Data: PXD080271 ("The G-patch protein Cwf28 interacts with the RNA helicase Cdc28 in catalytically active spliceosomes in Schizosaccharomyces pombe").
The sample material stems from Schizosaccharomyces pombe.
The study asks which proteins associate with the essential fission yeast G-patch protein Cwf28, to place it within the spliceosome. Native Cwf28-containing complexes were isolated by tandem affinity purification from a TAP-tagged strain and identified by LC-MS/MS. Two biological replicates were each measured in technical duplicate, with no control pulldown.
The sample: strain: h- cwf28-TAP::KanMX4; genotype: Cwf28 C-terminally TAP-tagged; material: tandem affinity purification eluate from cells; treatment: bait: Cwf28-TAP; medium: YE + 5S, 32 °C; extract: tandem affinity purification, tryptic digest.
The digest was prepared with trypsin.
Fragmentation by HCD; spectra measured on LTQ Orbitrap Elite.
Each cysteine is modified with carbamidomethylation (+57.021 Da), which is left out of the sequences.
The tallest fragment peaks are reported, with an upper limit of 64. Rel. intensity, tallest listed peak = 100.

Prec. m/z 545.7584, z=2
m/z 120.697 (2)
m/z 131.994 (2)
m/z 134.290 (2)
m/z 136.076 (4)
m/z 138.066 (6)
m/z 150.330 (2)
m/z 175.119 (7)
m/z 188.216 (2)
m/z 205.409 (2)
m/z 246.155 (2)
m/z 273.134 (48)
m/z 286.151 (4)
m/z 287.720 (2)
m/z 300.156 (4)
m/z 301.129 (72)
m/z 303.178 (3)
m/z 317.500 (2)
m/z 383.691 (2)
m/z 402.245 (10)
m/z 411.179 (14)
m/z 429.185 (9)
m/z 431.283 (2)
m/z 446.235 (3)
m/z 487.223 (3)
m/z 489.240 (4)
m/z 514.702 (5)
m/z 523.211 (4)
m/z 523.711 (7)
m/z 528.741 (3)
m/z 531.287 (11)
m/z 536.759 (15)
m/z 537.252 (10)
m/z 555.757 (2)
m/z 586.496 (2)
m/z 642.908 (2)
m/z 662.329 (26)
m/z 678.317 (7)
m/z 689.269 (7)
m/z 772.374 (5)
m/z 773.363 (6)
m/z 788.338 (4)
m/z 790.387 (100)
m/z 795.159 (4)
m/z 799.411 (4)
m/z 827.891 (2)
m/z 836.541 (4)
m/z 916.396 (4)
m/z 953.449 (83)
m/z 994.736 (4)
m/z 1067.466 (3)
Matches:
* HYQMEVGAR: 99%
Modifications: none | Chemical formula: C46H71N15O14S | Error: -0.3 ppm | Cleavages seen: 8 of 8 | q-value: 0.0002 | Species: Schizosaccharomyces pombe | Neutral mass: 1089.502 Da | Order taken from the database: none
Peaks accounted for:
- y7, 790.387
- y8, 953.449
- b2, 301.129
- a2, 273.134
- y6, 662.329
- b3-H2O, 411.179
- y5, 531.287
- y4, 402.245
- b3, 429.185
- y1, 175.119
- b5, 689.269
- y7-NH3, 773.363
- y7-H2O, 772.374
- b8, 916.396
- b6, 788.338
- Imm-Y, 136.076
- y3-NH3, 286.151
- y3, 303.178
- y2, 246.155